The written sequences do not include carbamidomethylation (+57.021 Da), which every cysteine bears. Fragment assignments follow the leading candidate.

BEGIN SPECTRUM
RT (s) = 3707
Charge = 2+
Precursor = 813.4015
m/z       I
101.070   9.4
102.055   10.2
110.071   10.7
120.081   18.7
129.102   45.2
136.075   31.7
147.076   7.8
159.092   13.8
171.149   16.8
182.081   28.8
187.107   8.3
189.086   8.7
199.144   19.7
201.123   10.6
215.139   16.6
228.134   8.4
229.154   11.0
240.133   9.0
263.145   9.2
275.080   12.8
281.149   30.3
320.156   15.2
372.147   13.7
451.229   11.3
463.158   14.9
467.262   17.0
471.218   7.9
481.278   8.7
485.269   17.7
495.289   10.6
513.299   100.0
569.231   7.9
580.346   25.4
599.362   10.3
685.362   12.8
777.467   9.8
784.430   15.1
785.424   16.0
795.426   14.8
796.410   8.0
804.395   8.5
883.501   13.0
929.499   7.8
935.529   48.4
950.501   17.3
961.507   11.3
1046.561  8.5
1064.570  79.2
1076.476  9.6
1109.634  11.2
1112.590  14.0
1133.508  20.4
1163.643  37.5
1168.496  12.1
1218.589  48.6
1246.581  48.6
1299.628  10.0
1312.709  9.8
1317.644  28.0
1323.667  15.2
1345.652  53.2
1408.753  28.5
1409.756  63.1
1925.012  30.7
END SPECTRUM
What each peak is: imm E 102.055; imm Y 136.075; y(1) 182.081; b(2) 189.086; y(2) 281.149; b(4) 463.158; y(7) 777.467; precursor-H2O²⁺ 804.395; y(9) 935.529; y(10)-H2O 1046.561; y(10) 1064.570; b(10) 1076.476; b(11) 1133.508; y(11) 1163.643; a(12) 1218.589; b(12) 1246.581; y(12) 1323.667; b(13) 1345.652
Sequence: STNCVEGTARGIVVY
Probability correct: 99%
Other candidates: none close
Modified residues: only the fixed ones
Chemical formula: C68H112N20O24S
Mass error: +0.3 ppm
Matched intensity: 39%
Bond coverage: 11 of 14
From protein: Sodium/potassium-transporting ATPase subunit alpha-1 (Atp1a1, Q8VDN2)
Position in protein: 246-260
Organism: Mus musculus

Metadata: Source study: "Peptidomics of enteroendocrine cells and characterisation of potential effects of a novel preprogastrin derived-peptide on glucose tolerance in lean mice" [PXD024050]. Derived from Mus musculus. The samples were not digested with a protease. Acquisition instrument: Q Exactive.